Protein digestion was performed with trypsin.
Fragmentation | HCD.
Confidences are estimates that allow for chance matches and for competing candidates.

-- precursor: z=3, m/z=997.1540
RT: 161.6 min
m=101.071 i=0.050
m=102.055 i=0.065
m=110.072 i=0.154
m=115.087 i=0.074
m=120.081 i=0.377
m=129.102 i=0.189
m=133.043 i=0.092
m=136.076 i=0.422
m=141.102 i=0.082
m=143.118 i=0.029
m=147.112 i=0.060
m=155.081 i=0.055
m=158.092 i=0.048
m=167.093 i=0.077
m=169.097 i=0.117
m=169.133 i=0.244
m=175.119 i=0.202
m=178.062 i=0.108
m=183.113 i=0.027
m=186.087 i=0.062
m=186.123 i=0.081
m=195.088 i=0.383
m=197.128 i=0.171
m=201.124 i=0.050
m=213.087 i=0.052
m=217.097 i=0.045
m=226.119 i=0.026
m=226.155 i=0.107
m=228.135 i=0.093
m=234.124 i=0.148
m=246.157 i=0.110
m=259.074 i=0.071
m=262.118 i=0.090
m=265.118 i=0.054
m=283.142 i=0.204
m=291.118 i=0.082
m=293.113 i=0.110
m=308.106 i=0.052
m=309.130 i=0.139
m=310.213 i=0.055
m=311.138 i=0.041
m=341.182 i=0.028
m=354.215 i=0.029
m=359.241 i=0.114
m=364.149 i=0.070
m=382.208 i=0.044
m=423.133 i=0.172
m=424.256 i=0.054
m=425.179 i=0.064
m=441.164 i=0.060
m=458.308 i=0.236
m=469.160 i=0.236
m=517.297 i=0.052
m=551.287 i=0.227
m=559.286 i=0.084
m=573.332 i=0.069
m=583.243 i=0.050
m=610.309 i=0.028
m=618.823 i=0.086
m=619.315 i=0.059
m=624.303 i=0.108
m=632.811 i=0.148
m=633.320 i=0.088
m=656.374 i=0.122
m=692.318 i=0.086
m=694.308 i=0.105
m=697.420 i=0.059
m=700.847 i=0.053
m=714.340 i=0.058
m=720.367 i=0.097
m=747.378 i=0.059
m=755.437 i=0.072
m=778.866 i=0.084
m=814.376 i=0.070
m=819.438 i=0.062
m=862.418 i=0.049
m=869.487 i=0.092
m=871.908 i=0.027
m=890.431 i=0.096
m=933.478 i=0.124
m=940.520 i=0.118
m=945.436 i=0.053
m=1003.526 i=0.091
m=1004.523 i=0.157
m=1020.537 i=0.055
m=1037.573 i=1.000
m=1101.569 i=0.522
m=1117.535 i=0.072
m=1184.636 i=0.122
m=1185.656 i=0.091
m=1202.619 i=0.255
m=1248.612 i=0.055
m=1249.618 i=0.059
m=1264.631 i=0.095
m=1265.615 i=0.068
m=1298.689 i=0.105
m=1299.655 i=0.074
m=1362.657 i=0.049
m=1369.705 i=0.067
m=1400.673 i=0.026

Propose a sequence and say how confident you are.
GHNC(+57.02)PKPVLNFYEANFPANVM(+15.99)DVIAR (0.99)

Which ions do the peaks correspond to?
* 175.119 = y1
* 246.157 = y2
* 359.241 = y3
* 458.308 = y4
* 573.332 = y5
* 720.367 = y6
* 819.438 = y7
* 933.478 = y8
* 1004.523 = y9
* 1101.569 = y10
* 551.287 = y10(2+)
* 1362.657 = y12
* 195.088 = b2
* 309.130 = b3
* 469.160 = b4
* 694.308 = b6
* 890.431 = b8
* 1003.526 = b9
* 559.286 = b10(2+)
* 1264.631 = b11
* 632.811 = b11(2+)
* 714.340 = b12(2+)
* 778.866 = b13(2+)
* 814.376 = b14(2+)
* 158.092 = y1-NH3
* 656.374 = y6-CH4SO
* 755.437 = y7-CH4SO
* 869.487 = y8-CH4SO
* 940.520 = y9-CH4SO
* 1037.573 = y10-CH4SO
* 1184.636 = y11-CH4SO
* 1298.689 = y12-CH4SO
* 291.118 = b3-H2O
* 624.303 = b11-NH3(2+)
* 862.418 = b15-H2O(2+)
* 167.093 = a2
* 441.164 = a4
* 141.102 = int PA-CO
* 169.097 = int PA
* 169.133 = int PV-CO
* 186.087 = int AN
* 197.128 = int PV
* 226.155 = int PK
* 228.135 = int LN
* 234.124 = int NF-CO
* 262.118 = int NF
* 265.118 = int YE-CO
* 283.142 = int PAN
* 293.113 = int YE
* 310.213 = int PVL
* 311.138 = int FY
* 364.149 = int YEA
* 382.208 = int PANV
* 424.256 = int PVLN
* 425.179 = int NFY
* 102.055 = E immonium
* 110.072 = H immonium
* 120.081 = F immonium
* 133.043 = C(cam) immonium
* 136.076 = Y immonium

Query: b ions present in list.
b2, b3, b4, b6, b8, b9, b10, b11, b12, b13 and b14.

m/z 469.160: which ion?
m/z 469.160 is b4: the first 4 residues (GHNC), charge 1+.